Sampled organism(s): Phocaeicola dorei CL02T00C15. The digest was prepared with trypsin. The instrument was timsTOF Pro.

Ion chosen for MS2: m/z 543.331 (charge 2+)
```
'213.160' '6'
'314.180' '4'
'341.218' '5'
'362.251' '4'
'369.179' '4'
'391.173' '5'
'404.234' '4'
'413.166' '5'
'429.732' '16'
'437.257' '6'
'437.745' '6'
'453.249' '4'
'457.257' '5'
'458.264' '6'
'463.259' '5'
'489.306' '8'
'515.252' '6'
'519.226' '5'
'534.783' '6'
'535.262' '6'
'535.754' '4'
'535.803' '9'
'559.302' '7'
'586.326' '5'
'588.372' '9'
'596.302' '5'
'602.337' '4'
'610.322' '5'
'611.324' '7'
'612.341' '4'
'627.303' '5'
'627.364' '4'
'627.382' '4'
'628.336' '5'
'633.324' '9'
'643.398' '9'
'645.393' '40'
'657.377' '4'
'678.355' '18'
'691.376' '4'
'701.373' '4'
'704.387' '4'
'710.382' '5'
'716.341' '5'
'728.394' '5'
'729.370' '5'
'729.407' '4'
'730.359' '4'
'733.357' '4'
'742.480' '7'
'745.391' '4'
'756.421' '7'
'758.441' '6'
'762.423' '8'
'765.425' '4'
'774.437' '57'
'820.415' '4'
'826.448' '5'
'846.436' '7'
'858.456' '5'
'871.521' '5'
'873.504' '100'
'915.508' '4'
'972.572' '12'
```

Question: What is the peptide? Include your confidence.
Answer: IVVEGVQTLK
Estimated probability: 99%

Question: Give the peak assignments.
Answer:
y4	489.306
y5	588.372
y6	645.393
y7	774.437
y8	873.504
y8++	437.257
y9	972.572
b2	213.160
y6-H2O	627.382
y7-H2O	756.421